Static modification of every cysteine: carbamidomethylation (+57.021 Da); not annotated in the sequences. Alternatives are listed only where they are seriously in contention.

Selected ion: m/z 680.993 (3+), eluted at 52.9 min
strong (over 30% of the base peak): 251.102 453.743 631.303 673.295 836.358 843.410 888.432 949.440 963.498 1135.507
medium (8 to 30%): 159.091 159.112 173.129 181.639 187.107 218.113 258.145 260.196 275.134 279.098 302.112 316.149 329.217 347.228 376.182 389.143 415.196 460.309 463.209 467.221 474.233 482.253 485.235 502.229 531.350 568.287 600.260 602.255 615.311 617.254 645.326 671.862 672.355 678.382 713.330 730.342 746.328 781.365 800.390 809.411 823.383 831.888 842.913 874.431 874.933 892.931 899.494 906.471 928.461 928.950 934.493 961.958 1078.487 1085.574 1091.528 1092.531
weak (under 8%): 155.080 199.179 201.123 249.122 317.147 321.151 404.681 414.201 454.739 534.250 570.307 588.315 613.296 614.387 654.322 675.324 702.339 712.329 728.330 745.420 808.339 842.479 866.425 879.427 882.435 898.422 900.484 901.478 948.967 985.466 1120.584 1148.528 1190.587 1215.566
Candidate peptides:
  DYVSHAYLEGPMM[+15.9949]AISLK (95%)
Modifications: oxidation on M13 | Elemental formula: C91H141N21O28S2 | Theoretical neutral mass: 2039.9696 Da | Matched intensity: 32% | Bond coverage: 13 of 17 | From protein: Ectonucleotide pyrophosphatase/phosphodiesterase 1 (NPP1, P25353) | Position in protein: 441-458 | Precursor neutral mass: 2039.957 Da | Order not shown by the fragments: D1-Y2, V3-H5, L17-K18
Ions assigned: a2 at 251.102, y2 at 260.196, b2 at 279.098, y3-H2O at 329.217, y3 at 347.228, y8(2+) at 453.743, y4 at 460.309, y9(2+) at 482.253, y5 at 531.350, b5 at 602.255, y6-CH4SO at 614.387, b6 at 673.295, parent-NH3(3+) at 675.324, y6 at 678.382, y7 at 809.411, b7 at 836.358, y8-CH4SO at 842.479, y9-CH4SO at 899.494, y8 at 906.471, b8 at 949.440, y9 at 963.498, b9 at 1078.487, y10 at 1092.531, b10 at 1135.507

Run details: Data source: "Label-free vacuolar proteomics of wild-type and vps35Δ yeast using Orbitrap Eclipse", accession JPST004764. Sample from Saccharomyces cerevisiae. The study asks which proteins, especially retromer cargoes, accumulate in the vacuole when the retromer subunit Vps35 is missing. Vacuoles were isolated from wild-type and vps35 deletion budding yeast grown to stationary phase and compared by label-free proteomics. Experimental condition: strain: BY4741; material: isolated vacuoles; genotype: vps35 deletion; time: stationary phase. enzyme=trypsin. The measurements used Orbitrap Eclipse as the mass spectrometer and HCD for fragmentation.